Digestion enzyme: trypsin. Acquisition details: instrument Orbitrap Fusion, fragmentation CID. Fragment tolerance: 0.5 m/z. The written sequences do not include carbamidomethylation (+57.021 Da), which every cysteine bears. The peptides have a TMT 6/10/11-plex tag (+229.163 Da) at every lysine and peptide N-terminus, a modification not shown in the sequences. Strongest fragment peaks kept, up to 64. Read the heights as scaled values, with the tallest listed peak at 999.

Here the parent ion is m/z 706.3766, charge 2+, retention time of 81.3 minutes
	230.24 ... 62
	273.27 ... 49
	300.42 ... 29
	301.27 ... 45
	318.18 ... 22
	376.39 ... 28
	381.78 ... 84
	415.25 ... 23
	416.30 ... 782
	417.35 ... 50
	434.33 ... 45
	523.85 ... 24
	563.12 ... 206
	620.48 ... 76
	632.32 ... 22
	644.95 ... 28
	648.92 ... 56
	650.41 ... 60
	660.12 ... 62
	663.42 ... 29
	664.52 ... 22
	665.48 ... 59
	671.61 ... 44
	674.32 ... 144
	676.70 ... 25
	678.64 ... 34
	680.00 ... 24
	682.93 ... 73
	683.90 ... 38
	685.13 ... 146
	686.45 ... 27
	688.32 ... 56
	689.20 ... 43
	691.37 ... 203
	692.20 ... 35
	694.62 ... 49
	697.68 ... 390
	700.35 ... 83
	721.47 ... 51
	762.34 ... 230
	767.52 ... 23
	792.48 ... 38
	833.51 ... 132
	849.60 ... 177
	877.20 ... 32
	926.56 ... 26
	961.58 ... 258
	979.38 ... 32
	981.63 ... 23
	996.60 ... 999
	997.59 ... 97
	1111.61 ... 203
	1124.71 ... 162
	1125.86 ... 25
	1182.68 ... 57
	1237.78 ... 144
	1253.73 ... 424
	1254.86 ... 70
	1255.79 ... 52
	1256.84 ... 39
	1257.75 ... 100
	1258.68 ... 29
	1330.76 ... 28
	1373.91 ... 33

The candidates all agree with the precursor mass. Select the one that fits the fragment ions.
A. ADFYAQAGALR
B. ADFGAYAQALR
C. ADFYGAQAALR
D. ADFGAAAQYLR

The answer is D.

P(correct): 0.99
Annotated peaks: y(5) at 650.41, y(6) at 721.47, y(7) at 792.48, y(8) at 849.60, y(9) at 996.60, y(10) at 1111.61, b(1) at 301.27, b(2) at 416.30, b(3) at 563.12, b(4) at 620.48, b(5) at 691.37, b(6) at 762.34, b(7) at 833.51, b(8) at 961.58, b(9) at 1124.71, b(10) at 1237.78, y(3)-NH3 at 434.33, a(1) at 273.27, a(5) at 663.42, precursor-H2O++ at 697.68, b(2) isotope at 417.35, b(5) isotope at 692.20, y(9) isotope at 997.59, b(9) isotope at 1125.86